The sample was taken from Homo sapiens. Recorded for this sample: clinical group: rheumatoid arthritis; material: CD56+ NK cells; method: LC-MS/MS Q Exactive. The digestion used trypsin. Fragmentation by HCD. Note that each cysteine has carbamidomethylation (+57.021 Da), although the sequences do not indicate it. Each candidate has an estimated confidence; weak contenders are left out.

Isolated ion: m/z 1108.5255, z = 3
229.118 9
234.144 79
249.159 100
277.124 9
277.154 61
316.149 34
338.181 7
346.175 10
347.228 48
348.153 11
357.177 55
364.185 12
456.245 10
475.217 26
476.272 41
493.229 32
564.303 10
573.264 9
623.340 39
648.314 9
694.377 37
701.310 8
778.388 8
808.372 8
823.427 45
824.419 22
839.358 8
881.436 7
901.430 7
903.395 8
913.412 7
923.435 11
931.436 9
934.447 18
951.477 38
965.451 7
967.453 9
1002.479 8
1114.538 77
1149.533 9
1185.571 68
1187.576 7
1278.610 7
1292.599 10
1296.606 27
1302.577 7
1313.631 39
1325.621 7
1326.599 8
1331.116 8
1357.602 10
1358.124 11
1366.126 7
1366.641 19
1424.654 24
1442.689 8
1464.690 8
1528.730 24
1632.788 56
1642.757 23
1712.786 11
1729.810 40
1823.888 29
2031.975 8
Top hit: YLSEVASGDNKQTTVSNSQQAYQEAFEISK at M+1, tentative, 50%; alternatively YLSEVASGDN[Deamidated]KQTTVSNSQQAYQEAFEISK, doubtful, 25%; alternatively YLSEVASGDNKQ[Deamidated]TTVSNSQQAYQEAFEISK, doubtful, 15%
Species: Homo sapiens | Measured neutral mass: 3322.555 Da (M+1 peak)
Annotation for the leading candidate:
229.118 → internal EV
234.144 → y2
249.159 → a2
277.154 → b2
316.149 → internal SEV
346.175 → b3-H2O
347.228 → y3
348.153 → internal EAF
364.185 → b3
475.217 → b4-H2O
476.272 → y4
493.229 → b4
623.340 → y5
648.314 → y11-H2O++
694.377 → y6
823.427 → y7
934.447 → y8-NH3
951.477 → y8
965.451 → y17++
1114.538 → y9
1185.571 → y10
1278.610 → y23-NH3++
1292.599 → b12
1296.606 → y11-NH3
1313.631 → y11
1366.126 → y25++
1424.654 → y12-NH3
1528.730 → y13
1642.757 → y14
1712.786 → y15-NH3
1729.810 → y15